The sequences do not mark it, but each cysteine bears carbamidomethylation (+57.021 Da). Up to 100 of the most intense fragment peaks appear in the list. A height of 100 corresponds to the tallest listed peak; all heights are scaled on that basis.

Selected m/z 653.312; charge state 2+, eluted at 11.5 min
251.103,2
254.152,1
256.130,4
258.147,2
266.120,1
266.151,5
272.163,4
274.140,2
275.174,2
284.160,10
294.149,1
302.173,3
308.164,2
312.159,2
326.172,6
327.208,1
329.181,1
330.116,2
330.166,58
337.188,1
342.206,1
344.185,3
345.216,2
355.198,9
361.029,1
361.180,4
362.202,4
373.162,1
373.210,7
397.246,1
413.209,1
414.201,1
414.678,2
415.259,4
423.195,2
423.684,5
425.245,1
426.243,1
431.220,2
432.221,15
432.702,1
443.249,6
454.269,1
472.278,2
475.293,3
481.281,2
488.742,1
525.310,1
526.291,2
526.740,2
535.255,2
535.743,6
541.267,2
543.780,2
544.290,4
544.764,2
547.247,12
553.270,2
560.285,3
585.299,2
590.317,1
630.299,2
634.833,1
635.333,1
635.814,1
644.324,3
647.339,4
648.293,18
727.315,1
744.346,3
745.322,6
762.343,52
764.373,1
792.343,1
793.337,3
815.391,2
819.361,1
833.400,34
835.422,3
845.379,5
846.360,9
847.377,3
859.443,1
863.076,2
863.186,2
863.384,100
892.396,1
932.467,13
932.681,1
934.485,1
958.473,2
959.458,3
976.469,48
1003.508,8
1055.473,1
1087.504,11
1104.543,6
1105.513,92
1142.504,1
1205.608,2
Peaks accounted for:
y3: 361.180
y4: 432.221
y5: 547.247
y6: 648.293
y7: 762.343
y8: 863.384
y9: 976.469
y9^2: 488.742
y10: 1105.513
b3: 330.166
b4: 443.249
b5: 544.290
y7-NH3^2: 373.162
y8-H2O: 845.379
y8-NH3: 846.360
y8-H2O^2: 423.195
y8-NH3^2: 423.684
y10-H2O: 1087.504
b3-H2O: 312.159
b4-H2O: 425.245
b5-H2O: 526.291
a3: 302.173
ITN internal: 329.181
Suggested sequence: TVEITNTDAEGR
Estimated confidence: probable
Modifications: none
Elemental formula: C52H88N16O23
Calculated monoisotopic mass: 1304.6208 Da
Share of listed intensity explained: 66%
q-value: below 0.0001
Species: Myxococcus xanthus
Observed mass: 1304.609 Da
Residues the ladder does not order: T1-V2, E10-R12

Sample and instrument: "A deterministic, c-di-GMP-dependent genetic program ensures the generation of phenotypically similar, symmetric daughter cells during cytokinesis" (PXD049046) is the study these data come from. Organism(s): Myxococcus xanthus. Digestion: trypsin. Run on Orbitrap Exploris 480, fragmented with HCD.